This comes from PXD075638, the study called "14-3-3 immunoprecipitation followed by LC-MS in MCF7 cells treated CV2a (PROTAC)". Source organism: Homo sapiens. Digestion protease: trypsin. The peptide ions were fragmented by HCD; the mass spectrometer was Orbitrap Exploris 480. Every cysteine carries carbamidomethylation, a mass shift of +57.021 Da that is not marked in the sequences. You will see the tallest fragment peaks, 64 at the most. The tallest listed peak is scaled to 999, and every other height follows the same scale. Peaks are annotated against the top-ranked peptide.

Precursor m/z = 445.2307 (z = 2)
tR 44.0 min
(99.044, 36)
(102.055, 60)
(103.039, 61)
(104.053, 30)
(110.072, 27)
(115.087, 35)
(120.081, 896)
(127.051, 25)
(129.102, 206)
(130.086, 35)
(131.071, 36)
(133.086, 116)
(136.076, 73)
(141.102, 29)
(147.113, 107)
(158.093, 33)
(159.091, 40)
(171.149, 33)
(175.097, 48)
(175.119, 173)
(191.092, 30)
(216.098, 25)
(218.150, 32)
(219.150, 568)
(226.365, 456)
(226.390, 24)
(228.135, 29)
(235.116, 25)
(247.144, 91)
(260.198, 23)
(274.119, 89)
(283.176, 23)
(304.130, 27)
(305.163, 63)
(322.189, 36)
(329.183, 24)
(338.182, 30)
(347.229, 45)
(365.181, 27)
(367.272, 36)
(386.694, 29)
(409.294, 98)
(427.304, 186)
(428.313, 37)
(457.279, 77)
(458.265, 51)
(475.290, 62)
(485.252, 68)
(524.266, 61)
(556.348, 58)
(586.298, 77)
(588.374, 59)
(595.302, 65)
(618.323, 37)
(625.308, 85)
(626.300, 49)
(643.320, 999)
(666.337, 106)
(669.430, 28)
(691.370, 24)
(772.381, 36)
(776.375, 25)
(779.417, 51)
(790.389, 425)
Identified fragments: 175.119 is y1+, 322.189 is y2+, 485.252 is y3+, 586.298 is y4+, 643.320 is y5+, 790.389 is y6+, 247.144 is b2+, 158.093 is y1-NH3+, 305.163 is y2-NH3+, 625.308 is y5-H2O+, 626.300 is y5-NH3+, 772.381 is y6-H2O+, 386.694 is y6-H2O++, 219.150 is a2+, 120.081 is F immonium, 136.076 is Y immonium
Best match: VFGTYFR, probability 0.99
Modified residues: none
Precursor error: -2.9 ppm
Matched intensity: 56%
Bonds covered: 6 of 6
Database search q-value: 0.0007
Organism: Homo sapiens
Precursor neutral mass: 888.447 Da
Residues whose order the peaks leave open: none
Probable second peptide in the scan: KSQIVIAAWYR, 3+, precursor 445.59. Ions: 338.182 is y2+, 457.279 is b4+, 524.266 is y3+, 556.348 is b5+, 595.302 is y4+, 666.337 is y5+, 669.430 is b6+, 779.417 is y6+